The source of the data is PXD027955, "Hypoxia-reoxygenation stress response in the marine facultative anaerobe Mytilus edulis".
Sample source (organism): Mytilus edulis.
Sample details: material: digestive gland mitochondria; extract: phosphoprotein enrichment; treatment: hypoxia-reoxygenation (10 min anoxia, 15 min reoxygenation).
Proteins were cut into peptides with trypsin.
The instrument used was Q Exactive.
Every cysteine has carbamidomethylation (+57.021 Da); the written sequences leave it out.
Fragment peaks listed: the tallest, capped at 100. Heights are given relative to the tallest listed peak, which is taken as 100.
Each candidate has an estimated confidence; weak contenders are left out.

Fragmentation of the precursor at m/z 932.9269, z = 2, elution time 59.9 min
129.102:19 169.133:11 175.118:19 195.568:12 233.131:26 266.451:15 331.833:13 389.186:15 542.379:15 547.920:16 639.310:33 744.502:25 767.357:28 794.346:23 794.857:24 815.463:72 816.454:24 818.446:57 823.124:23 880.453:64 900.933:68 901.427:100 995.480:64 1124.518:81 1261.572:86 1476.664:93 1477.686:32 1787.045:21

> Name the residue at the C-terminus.
R, arginine.

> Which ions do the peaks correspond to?
901.43 p-CH4SO 2+ iso1
1476.66 y12
1261.57 y10
1124.52 y9
900.93 p-CH4SO 2+
880.45 y7
995.48 y8
639.31 y5
767.36 y6
233.13 a2
794.35 y13-NH3 2+
175.12 y1
389.19 b3

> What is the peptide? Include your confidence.
- M(+15.99)IQSQHEDLQSEFTR (99%)

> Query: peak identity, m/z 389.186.
The annotation at m/z 389.186 is b3, which stands for the first 3 residues (MIQ), charge 1+.

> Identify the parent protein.
GOLIM4 (MEDL_21314, A0A8S3RPS2), residues 90 to 104.

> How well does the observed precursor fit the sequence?
Theory gives m/z 932.9283; the error is then -1.5 ppm.